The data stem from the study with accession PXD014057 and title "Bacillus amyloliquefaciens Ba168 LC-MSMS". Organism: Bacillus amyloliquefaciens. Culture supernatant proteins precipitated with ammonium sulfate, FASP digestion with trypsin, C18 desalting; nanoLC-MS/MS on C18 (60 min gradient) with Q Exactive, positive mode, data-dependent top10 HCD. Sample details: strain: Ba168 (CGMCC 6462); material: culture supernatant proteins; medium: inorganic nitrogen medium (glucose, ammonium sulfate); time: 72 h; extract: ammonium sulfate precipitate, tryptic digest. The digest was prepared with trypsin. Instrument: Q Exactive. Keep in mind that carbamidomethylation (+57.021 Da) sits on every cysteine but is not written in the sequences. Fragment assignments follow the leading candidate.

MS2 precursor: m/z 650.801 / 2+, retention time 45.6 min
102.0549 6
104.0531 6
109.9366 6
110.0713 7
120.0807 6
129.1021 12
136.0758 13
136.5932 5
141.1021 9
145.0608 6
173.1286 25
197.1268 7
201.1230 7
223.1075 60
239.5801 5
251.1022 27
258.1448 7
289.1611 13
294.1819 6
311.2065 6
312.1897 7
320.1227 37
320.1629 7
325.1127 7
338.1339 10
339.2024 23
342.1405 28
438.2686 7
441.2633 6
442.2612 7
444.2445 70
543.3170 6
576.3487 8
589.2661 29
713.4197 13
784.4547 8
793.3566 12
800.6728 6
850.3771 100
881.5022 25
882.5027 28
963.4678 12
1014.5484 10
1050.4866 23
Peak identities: y2+ (289.1611); y5+ (589.2661); y7+ (793.3566); y8+ (850.3771); y9+ (963.4678); y10+ (1050.4866); b2+ (251.1022); b3+ (338.1339); b3-H2O+ (320.1227); a2+ (223.1075); int SI-CO (173.1286); int SI (201.1230); int SIG (258.1448); imm(F) (120.0807); imm(Y) (136.0758)
Proposed sequence: SYSIGGFGQDNR (secure)
Mods: none | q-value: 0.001 | Source protein: PBP1A family penicillin-binding protein (PV946_01115, A0AAP3YC01) | Location: 487-498 | Species: Bacillus amyloliquefaciens | Neutral mass: 1299.587 Da